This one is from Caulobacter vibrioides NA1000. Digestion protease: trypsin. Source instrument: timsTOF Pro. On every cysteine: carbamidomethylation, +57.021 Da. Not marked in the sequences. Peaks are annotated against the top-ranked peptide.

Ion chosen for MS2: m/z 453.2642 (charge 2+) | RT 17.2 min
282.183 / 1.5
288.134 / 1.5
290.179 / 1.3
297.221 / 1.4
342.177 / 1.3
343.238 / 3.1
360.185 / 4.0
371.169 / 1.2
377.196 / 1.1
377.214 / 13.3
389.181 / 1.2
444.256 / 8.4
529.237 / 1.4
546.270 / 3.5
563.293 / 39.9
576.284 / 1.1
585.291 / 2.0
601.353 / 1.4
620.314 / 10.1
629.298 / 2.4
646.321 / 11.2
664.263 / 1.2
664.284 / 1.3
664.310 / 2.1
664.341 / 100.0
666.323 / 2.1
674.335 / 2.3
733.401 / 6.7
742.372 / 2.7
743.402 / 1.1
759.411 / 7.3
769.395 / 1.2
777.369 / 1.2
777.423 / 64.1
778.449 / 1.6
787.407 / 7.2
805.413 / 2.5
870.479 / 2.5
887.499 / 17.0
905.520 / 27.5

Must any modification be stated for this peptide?
No reportable modification.

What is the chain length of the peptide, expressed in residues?
Peptide length = 7 residues.

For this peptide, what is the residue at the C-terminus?
It is arginine (R).

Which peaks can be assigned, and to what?
377.21 [y3] | 563.29 [y4] | 664.34 [y5] | 777.42 [y6] | 343.24 [b3] | 360.19 [y3-NH3] | 546.27 [y4-NH3] | 759.41 [y6-H2O] | 444.26 [p-H2O++] | 905.52 [p] | 288.13 [int. TW] | 371.17 [int. TWT-H2O] | 389.18 [int. TWT]

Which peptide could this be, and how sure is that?
KITWTTR 99%

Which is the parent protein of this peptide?
Protein translocase subunit SecE (secE, A0A0H3CEJ9), residues 57 to 63.

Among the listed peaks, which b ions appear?
b3.

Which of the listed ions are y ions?
y3, y4, y5 and y6.